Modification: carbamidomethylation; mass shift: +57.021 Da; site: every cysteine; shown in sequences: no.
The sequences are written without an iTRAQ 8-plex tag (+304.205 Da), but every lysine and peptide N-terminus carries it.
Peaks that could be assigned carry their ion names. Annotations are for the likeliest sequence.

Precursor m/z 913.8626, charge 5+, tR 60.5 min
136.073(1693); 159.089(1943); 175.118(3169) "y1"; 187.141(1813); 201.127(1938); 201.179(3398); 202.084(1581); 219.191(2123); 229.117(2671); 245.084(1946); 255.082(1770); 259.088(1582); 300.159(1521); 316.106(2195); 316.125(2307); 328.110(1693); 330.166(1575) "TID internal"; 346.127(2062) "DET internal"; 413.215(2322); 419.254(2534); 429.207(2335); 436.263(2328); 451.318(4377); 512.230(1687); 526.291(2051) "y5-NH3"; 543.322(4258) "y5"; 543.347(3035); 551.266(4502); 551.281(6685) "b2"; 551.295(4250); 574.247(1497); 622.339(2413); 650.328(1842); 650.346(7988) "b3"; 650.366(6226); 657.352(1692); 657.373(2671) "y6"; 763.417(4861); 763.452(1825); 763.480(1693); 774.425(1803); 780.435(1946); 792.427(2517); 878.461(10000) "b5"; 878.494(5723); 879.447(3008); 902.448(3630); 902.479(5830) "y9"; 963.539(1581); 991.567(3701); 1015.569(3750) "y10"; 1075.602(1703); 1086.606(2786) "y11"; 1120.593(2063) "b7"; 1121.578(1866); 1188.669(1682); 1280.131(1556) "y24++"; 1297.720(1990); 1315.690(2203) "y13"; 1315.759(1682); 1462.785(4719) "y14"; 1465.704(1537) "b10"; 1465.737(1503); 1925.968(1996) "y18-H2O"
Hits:
- MDVIDLEDETIDAEILNSMAVTNEHFQTALGTSNPSALR	0.90
Chemical formula: C187[13C]7H314N51[15N]O70S2
Theoretical neutral mass: 4564.2256 Da
Matched intensity: 37%
Backbone bonds with an ion: 14 of 38
Source protein: Cell division cycle protein 48 (Ahy_A08g039356, A0A445BWH0)
Precursor neutral mass: 4564.277 Da
Residues whose order the peaks leave open: M1-D2, I4-D5, L6-E7, D8-T10, I11-I15, L16-H25, Q27-T28, G31-S33, P35-L38

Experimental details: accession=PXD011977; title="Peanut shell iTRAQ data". Biological source: Arachis hypogaea. Experimental condition: run type: fraction series; material: shell; extract: high-pH reversed-phase peptide fraction; itraq channels: mixed treatment conditions. Enzymatic digestion was performed using trypsin. MS/MS acquired on TripleTOF 5600.